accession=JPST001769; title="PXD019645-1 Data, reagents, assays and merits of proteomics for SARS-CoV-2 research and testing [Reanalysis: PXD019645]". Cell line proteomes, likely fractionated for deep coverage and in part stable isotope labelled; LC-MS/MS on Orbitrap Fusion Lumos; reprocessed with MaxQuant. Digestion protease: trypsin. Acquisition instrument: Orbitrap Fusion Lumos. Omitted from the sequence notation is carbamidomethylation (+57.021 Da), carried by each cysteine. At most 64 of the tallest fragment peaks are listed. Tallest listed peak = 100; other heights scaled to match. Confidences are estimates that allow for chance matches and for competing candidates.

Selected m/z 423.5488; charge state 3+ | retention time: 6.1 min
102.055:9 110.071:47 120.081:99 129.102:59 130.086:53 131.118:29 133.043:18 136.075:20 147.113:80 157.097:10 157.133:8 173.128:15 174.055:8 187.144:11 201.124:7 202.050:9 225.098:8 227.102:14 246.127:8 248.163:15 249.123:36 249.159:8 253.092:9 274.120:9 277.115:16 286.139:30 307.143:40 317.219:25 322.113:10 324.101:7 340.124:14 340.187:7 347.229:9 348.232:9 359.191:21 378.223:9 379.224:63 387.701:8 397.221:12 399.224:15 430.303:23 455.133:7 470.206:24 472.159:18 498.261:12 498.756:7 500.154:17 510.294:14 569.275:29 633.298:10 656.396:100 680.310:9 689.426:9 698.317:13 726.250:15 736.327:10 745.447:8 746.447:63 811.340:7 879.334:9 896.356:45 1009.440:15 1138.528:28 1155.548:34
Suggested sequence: LCSDHPEIGIK
Confidence in the match: high
Calculated monoisotopic mass: 1267.6231 Da
Intensity explained: 43%
Backbone bonds with an ion: 7 of 10
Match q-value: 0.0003
Ions assigned:
102.06 → immonium E
110.07 → immonium H
129.10 → y1-H2O
130.09 → y1-NH3
133.04 → immonium C(cam)
147.11 → y1
246.13 → a2
274.12 → b2
317.22 → y3
322.11 → internal-SDH-H2O
340.12 → internal-SDH
340.19 → internal-PEI
430.30 → y4
498.26 → y9^2+
500.15 → internal-CSDH
510.29 → internal-PEIGI
569.28 → y10-H2O^2+
656.40 → y6
1009.44 → b9
1138.53 → y10-NH3
1155.55 → y10